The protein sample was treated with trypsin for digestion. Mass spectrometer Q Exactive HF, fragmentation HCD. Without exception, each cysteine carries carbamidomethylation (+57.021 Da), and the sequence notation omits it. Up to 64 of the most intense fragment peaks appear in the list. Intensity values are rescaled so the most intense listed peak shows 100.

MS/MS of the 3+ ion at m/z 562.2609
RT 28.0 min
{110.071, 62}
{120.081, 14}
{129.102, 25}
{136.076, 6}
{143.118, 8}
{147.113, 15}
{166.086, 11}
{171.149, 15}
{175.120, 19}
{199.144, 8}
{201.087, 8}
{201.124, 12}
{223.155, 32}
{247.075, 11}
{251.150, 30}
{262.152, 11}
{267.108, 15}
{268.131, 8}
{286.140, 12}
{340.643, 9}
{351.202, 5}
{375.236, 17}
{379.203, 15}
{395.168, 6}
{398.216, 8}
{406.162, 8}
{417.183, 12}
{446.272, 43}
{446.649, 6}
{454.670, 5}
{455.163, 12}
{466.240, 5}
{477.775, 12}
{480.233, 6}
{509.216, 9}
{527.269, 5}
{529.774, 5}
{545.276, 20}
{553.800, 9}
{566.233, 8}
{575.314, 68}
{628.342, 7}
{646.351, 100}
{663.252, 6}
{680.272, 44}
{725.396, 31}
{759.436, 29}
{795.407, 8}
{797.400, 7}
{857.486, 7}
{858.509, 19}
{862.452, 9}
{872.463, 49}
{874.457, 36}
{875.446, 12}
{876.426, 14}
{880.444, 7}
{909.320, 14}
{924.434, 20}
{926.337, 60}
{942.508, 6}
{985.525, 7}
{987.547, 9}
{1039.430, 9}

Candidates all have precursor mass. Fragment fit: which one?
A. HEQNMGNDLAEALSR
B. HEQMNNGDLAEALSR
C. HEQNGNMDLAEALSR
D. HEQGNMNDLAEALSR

Select C (HEQNGNMDLAEALSR). b and y ion matches: 14 for A, 14 for B, 17 for C and 14 for D.

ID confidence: 99%
What each peak is: y6 (646.351) | y5 (575.314) | imm H (110.071) | b8 (926.337) | b6 (680.272) | y4 (446.272) | y8 (874.457) | y7 (759.436) | y1 (175.120) | y3 (375.236) | b2 (267.108) | b8-NH3 (909.320) | b8-NH3²⁺ (455.163) | internal LS (201.124) | internal MD (247.075) | y2 (262.152) | b9 (1039.430) | b4 (509.216) | b6²⁺ (340.643) | b5 (566.233) | internal AE (201.087) | b7²⁺ (406.162) | y6-H2O (628.342) | b3 (395.168) | b6-NH3 (663.252) | b8-H2O²⁺ (454.670)